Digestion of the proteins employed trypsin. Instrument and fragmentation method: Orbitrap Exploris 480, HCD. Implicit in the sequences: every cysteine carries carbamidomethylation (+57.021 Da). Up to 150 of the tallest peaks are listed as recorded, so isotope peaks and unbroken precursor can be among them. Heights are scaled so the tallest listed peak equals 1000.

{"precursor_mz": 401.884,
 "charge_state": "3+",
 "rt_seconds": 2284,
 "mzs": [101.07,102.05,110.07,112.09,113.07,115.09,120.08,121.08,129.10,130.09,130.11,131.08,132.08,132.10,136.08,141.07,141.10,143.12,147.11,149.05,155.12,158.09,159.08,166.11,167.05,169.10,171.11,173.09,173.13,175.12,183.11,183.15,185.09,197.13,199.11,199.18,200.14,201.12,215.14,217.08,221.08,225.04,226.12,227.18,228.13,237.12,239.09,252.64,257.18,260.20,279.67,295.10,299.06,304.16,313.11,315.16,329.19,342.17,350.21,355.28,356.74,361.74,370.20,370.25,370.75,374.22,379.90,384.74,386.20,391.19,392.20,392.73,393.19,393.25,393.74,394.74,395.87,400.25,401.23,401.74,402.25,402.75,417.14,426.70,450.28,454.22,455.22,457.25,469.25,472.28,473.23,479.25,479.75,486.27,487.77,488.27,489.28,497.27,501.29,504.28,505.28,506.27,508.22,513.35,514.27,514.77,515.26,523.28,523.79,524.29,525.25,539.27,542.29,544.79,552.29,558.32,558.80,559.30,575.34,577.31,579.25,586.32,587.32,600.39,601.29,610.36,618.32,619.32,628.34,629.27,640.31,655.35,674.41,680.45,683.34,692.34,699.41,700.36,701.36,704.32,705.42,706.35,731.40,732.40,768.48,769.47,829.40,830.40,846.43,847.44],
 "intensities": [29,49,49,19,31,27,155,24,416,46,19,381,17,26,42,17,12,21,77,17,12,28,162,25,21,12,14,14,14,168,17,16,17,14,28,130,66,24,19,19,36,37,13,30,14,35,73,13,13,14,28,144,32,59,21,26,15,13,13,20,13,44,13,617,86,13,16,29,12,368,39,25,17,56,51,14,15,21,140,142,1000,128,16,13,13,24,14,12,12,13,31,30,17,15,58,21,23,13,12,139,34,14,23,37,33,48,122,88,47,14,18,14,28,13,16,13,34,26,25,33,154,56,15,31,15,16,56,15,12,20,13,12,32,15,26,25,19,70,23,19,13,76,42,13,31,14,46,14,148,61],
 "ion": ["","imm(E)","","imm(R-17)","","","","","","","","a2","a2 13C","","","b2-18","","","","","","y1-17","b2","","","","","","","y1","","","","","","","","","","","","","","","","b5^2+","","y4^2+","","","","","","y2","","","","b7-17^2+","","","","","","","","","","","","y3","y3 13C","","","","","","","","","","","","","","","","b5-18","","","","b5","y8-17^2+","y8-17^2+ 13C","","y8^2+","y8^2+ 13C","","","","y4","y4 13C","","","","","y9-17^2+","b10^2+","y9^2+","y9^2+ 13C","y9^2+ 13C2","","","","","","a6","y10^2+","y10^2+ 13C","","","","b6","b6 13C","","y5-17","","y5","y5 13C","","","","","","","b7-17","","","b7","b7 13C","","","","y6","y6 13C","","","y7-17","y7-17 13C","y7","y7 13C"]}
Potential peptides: {"SAAKDLNISER": "confident, 99%"}
Modified residues: none
Formula: C49H86N16O19
Order taken from the database: none